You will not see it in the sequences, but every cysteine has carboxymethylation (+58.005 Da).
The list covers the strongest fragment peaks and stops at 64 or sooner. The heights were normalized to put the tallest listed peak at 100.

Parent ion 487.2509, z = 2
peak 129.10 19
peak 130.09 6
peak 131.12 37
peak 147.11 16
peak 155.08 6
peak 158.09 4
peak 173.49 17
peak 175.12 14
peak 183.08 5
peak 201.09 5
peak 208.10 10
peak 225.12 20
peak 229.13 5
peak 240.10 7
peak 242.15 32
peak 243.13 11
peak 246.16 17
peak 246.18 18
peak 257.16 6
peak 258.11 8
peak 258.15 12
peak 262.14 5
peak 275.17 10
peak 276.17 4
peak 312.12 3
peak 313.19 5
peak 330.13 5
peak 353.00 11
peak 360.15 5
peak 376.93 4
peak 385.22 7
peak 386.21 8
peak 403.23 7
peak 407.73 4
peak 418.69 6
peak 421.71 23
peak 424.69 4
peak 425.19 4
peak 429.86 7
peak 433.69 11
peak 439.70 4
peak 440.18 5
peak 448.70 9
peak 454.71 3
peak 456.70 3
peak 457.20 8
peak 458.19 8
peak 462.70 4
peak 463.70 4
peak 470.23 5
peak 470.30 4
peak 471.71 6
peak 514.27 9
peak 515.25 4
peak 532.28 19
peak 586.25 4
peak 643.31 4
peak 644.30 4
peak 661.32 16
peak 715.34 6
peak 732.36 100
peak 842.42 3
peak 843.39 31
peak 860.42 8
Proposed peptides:
1) LQAEEQQK: very high
PTMs: none | Elemental formula: C40H68N12O16 | Share of listed intensity explained: 58% | Protein: Vang-like protein 1 (VANGL1, Q8TAA9) | Position in protein: 375-382 | Species: Homo sapiens | Stretches of unproven order: none
Annotated peaks:
ion	m/z
y6	732.36
b2	242.15
y7-17	843.39
y7-18^2	421.71
b2-17	225.12
y1-18	129.10
y4	532.28
y5	661.32
y1	147.11
y2-17	258.15
y2	275.17
y4-18	514.27
int EQ	258.11
y7	860.42
y3-17	386.21
int QAEE	458.19
y3-18	385.22
y3	403.23
int EQ-18	240.10
y1-17	130.09
y2-18	257.16
int AE-18	183.08
int AE	201.09
b3	313.19
y5-17	644.30
y5-18	643.31

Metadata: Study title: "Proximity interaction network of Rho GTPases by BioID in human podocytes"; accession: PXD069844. The sample material stems from Homo sapiens. Recorded for this sample: material: immortalized podocytes, streptavidin pulldown; treatment: BioID bait Rac1; genotype: wild type. The peptides come from proteins digested with trypsin. Which instrument? Orbitrap Fusion.